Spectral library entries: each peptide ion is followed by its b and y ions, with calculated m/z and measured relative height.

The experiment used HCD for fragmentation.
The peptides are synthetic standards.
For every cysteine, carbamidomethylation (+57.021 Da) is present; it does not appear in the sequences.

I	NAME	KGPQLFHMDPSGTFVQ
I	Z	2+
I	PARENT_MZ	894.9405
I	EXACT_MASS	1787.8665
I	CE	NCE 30
mass & Relative intensity & Ion \\
147.076 & 697 & y1 \\
246.145 & 313 & y2 \\
393.213 & 45 & y3 \\
524.319 & 82 & b5 \\
527.761 & 162 & b9++ \\
648.314 & 158 & b12++ \\
671.388 & 122 & b6 \\
689.827 & 999 & y12++ \\
698.838 & 473 & b13++ \\
735.367 & 209 & y7 \\
772.372 & 437 & b14++ \\
808.446 & 182 & b7 \\
821.906 & 347 & b15++ \\
939.487 & 143 & b8 \\
1054.514 & 645 & b9 \\
1238.599 & 63 & b11 \\
1378.646 & 64 & y12 \\
1396.668 & 83 & b13 \\
1543.736 & 55 & b14 \\
1642.805 & 51 & b15 \\

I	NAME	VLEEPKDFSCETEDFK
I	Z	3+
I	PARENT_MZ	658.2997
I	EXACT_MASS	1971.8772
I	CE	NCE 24
mass & Relative intensity & Ion \\
147.113 & 29 & y1 \\
213.160 & 449 & b2 \\
294.181 & 190 & y2 \\
320.153 & 8 & y5++ \\
342.202 & 75 & b3 \\
384.674 & 3 & y6++ \\
409.208 & 34 & y3 \\
464.689 & 44 & y7++ \\
471.245 & 53 & b4 \\
479.748 & 6 & b8++ \\
508.205 & 17 & y8++ \\
523.264 & 9 & b9++ \\
538.251 & 30 & y4 \\
568.298 & 2 & b5 \\
581.740 & 2 & y9++ \\
603.279 & 5 & b10++ \\
639.298 & 113 & y5 \\
667.800 & 7 & b11++ \\
703.301 & 23 & y11++ \\
718.324 & 8 & b12++ \\
751.827 & 558 & y12++ \\
768.341 & 90 & y6 \\
782.845 & 2 & b13++ \\
811.420 & 11 & b7 \\
816.348 & 110 & y13++ \\
840.359 & 5 & b14++ \\
880.870 & 999 & y14++ \\
928.372 & 64 & y7 \\
937.412 & 244 & y15++ \\
958.488 & 25 & b8 \\
1015.404 & 34 & y8 \\
1045.520 & 24 & b9 \\
1162.472 & 21 & y9 \\
1205.551 & 5 & b10 \\
1277.499 & 33 & y10 \\
1334.593 & 4 & b11 \\
1405.594 & 3 & y11 \\
1502.647 & 11 & y12 \\

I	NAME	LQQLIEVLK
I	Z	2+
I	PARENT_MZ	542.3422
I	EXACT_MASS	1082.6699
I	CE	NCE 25
mass & Relative intensity & Ion \\
147.113 & 74 & y1 \\
242.150 & 999 & b2 \\
260.197 & 67 & y2 \\
301.200 & 3 & y5++ \\
357.742 & 5 & y6++ \\
359.265 & 59 & y3 \\
370.208 & 173 & b3 \\
421.771 & 32 & y7++ \\
483.293 & 65 & b4 \\
485.800 & 183 & y8++ \\
488.308 & 149 & y4 \\
596.377 & 21 & b5 \\
601.392 & 144 & y5 \\
714.476 & 197 & y6 \\
725.419 & 10 & b6 \\
842.535 & 742 & y7 \\
937.572 & 9 & b8 \\
970.593 & 25 & y8 \\

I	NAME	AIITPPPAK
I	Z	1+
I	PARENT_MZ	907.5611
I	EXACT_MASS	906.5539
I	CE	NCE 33
mass & Relative intensity & Ion \\
147.113 & 13 & y1 \\
185.128 & 50 & b2 \\
218.150 & 11 & y2 \\
298.213 & 38 & b3 \\
315.203 & 131 & y3 \\
399.260 & 50 & b4 \\
412.255 & 435 & y4 \\
496.313 & 20 & b5 \\
509.308 & 999 & y5 \\
593.366 & 12 & b6 \\
610.356 & 77 & y6 \\
723.440 & 12 & y7 \\

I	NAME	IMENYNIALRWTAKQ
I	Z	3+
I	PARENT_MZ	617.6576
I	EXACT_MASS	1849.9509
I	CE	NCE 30
mass & Relative intensity & Ion \\
147.076 & 346 & y1 \\
245.132 & 386 & b2 \\
275.171 & 169 & y2 \\
346.208 & 67 & y3 \\
447.256 & 48 & y4 \\
451.764 & 50 & y7++ \\
487.283 & 50 & y8++ \\
600.846 & 152 & y10++ \\
682.378 & 245 & y11++ \\
739.399 & 372 & y12++ \\
789.437 & 78 & y6 \\
803.920 & 999 & y13++ \\
869.441 & 641 & y14++ \\
902.521 & 81 & y7 \\
973.558 & 203 & y8 \\
1086.642 & 63 & y9 \\
1200.685 & 72 & y10 \\

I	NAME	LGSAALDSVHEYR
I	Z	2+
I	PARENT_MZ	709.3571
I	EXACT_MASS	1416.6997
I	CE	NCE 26
mass & Relative intensity & Ion \\
171.113 & 63 & b2 \\
175.119 & 105 & y1 \\
258.145 & 92 & b3 \\
329.182 & 100 & b4 \\
338.182 & 293 & y2 \\
400.219 & 330 & b5 \\
467.225 & 217 & y3 \\
509.751 & 126 & y8++ \\
513.303 & 91 & b6 \\
545.270 & 275 & y9++ \\
580.788 & 239 & y10++ \\
604.284 & 369 & y4 \\
624.304 & 482 & y11++ \\
628.330 & 107 & b7 \\
652.815 & 509 & y12++ \\
703.352 & 107 & y5 \\
790.384 & 432 & y6 \\
905.411 & 999 & y7 \\
951.489 & 136 & b10 \\
1018.495 & 799 & y8 \\
1080.532 & 190 & b11 \\
1089.532 & 559 & y9 \\
1160.569 & 93 & y10 \\
1304.623 & 69 & y12 \\

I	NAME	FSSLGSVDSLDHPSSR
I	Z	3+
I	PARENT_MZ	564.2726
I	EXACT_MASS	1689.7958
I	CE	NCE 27
mass & Relative intensity & Ion \\
175.119 & 47 & y1 \\
235.108 & 241 & b2 \\
292.151 & 33 & y5++ \\
322.140 & 73 & b3 \\
446.236 & 207 & y4 \\
449.723 & 48 & y8++ \\
507.236 & 104 & y9++ \\
556.770 & 133 & y10++ \\
583.295 & 110 & y5 \\
600.286 & 229 & y11++ \\
628.797 & 999 & y12++ \\
685.339 & 267 & y13++ \\
698.322 & 102 & y6 \\
728.855 & 644 & y14++ \\
772.371 & 321 & y15++ \\
811.406 & 40 & y7 \\
898.438 & 67 & y8 \\
1013.465 & 53 & y9 \\